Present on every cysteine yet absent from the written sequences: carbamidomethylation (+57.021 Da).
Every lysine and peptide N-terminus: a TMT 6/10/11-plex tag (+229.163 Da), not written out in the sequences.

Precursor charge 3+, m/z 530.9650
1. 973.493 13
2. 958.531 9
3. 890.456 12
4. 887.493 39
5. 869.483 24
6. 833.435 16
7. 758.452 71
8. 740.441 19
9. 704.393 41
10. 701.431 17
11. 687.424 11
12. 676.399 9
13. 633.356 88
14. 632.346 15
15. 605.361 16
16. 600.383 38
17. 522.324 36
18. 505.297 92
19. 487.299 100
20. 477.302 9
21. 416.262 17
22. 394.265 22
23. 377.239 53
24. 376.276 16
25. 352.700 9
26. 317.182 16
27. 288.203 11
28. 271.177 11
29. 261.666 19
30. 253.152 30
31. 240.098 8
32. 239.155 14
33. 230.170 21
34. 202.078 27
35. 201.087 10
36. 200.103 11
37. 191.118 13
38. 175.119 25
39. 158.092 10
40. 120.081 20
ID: FQQAEGTIAQIR
Probability: 0.99
Monoisotopic mass: 1589.8728 Da | Precursor error: +0.2 ppm | Share of listed intensity explained: 77% | Bond coverage: 11 of 11 | Observed mass: 1589.873 Da | Residues whose order the peaks leave open: none
Peaks accounted for: 175.12: y1 +R, 288.20: y2 +I, 416.26: y3 +Q, 487.30: y4 +A, 600.38: y5 +I, 701.43: y6 +T, 758.45: y7 +G, 887.49: y8 +E, 958.53: y9 +A, 377.24: b1 +F, 505.30: b2 +Q, 633.36: b3 +Q, 704.39: b4 +A, 833.44: b5 +E, 890.46: b6 +G, 158.09: y1-NH3, 271.18: y2-NH3, 740.44: y7-H2O, 869.48: y8-H2O, 973.49: b7-H2O, 477.30: a2, 605.36: a3, 676.40: a4, 200.10: int QA, 201.09: int AE, 120.08: imm(F), 230.17: intact tag

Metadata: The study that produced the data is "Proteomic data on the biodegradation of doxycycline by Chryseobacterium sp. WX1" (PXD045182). The sample material stems from Chryseobacterium sp. P567. The sample: strain: WX1; material: cells; time: 24 h; medium: doxycycline degradation medium. Peptides were produced with trypsin as the protease. MS instrument: Orbitrap Exploris 480 | fragmentation: HCD.